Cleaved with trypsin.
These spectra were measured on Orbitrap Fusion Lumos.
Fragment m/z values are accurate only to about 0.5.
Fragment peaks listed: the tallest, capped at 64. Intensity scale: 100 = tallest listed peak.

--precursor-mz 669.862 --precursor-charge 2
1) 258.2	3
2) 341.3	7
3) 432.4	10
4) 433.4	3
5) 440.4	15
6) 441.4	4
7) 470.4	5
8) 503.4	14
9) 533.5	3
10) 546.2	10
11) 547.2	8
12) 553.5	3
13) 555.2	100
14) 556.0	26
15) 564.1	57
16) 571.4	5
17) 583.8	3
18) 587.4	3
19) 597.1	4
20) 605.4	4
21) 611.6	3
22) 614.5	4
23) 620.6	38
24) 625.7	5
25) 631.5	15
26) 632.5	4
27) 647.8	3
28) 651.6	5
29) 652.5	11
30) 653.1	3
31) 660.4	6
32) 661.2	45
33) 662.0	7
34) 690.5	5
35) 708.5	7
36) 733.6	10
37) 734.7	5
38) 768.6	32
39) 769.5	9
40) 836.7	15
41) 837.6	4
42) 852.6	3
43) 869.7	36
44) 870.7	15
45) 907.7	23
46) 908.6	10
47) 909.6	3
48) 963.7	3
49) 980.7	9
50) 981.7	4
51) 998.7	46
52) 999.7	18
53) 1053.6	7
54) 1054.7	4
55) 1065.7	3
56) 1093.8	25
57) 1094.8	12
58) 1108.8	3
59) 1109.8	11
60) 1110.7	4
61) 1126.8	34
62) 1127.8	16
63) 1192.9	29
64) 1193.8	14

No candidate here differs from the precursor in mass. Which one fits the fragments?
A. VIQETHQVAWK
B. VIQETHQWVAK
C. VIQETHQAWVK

C, which is VIQETHQAWVK. Looking at matched b and y ions, we get 15 for A, 15 for B and 19 for C.

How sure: confident, 99%
Identified fragments: [(341.3, "b3"), (432.4, "y3"), (433.4, "y3 13C"), (470.4, "b4"), (503.4, "y4"), (553.5, "b5-18"), (555.2, "y9-18^2"), (564.1, "y9^2"), (571.4, "b5"), (614.5, "y5-17"), (620.6, "y10^2"), (631.5, "y5"), (632.5, "y5 13C"), (661.2, "prec-18^2"), (690.5, "b6-18"), (708.5, "b6"), (768.6, "y6"), (769.5, "y6 13C"), (836.7, "b7"), (837.6, "b7 13C"), (852.6, "y7-17"), (869.7, "y7"), (870.7, "y7 13C"), (907.7, "b8"), (908.6, "b8 13C"), (980.7, "y8-18"), (998.7, "y8"), (999.7, "y8 13C"), (1065.7, "a9"), (1093.8, "b9"), (1094.8, "b9 13C"), (1108.8, "y9-18"), (1109.8, "y9-17"), (1110.7, "y9-17 13C"), (1126.8, "y9"), (1127.8, "y9 13C"), (1192.9, "b10"), (1193.8, "b10 13C")]